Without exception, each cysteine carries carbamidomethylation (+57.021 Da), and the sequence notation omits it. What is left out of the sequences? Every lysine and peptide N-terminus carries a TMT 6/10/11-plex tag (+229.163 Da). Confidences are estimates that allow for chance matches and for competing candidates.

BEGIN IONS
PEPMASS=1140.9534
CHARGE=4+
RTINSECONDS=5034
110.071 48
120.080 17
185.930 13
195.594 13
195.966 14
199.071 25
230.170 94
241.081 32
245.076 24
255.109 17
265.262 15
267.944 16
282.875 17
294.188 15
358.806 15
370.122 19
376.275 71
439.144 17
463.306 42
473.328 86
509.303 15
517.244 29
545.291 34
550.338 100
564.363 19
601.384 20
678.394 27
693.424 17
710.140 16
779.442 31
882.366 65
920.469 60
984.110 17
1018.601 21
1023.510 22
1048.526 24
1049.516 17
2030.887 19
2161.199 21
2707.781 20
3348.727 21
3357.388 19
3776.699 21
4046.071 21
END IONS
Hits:
- WELFDQHEES(+79.97)EEEENQNQEEES(+79.97)EDEEDTQSSK [0.90]
Mods: phosphorylation on S10 and phosphorylation on S22
Elemental formula: C175[13C]8H270N44[15N]2O86P2
Calculated monoisotopic mass: 4559.7853 Da
Protein's organism: Homo sapiens
Neutral mass: 4559.784 Da
Peak identities: 110.071 = H immonium, 120.080 = F immonium, 230.170 = whole tag, 376.275 = y1, 463.306 = y2, 545.291 = b2, 550.338 = y3, 678.394 = y4, 779.442 = y5, 920.469 = b5, 1023.510 = y7, 1048.526 = b6

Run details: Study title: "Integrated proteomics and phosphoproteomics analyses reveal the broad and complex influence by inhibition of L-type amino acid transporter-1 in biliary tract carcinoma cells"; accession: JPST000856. The sample was obtained from Homo sapiens. Sample conditions: strain: KKU-055; material: biliary tract cancer cells; extract: IMAC phosphopeptide enrichment. Proteolysis: trypsin. Data acquired on Q Exactive.